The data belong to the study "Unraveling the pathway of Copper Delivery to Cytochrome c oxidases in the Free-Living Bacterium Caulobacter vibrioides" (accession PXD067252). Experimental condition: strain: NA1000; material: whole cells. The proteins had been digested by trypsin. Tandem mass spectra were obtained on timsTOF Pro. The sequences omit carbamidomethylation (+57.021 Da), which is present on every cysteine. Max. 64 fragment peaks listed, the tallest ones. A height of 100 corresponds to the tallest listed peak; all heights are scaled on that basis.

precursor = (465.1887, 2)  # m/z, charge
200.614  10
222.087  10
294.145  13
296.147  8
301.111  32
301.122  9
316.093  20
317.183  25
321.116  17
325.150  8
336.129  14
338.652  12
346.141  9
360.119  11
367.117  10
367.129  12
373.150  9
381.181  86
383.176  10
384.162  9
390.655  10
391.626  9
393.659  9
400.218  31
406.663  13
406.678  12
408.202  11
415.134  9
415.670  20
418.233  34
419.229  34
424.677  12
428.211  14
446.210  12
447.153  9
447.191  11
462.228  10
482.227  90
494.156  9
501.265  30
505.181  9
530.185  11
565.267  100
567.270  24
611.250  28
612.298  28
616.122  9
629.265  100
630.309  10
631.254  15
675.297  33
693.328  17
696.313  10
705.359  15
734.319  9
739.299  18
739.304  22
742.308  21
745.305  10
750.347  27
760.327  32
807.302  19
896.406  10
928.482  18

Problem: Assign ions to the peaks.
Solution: 294.145 = y2 | 301.111 = b3 | 317.183 = y3-CH4SO | 381.181 = y3 | 482.227 = y4 | 565.267 = y5-CH4SO | 611.250 = y5-H2O | 629.265 = y5 | 693.328 = y6-CH4SO | 739.304 = y6-H2O | 750.347 = y7-CH4SO

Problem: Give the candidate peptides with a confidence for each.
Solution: DGQM[+15.9949]TSM[+15.9949]K, almost certain, 99%

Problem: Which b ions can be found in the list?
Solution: b3.

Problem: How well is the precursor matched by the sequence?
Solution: Computed m/z 465.1888, giving -0.2 ppm error.

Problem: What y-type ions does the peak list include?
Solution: y2, y3, y4 and y5.

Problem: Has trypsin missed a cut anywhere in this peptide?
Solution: The peptide contains none.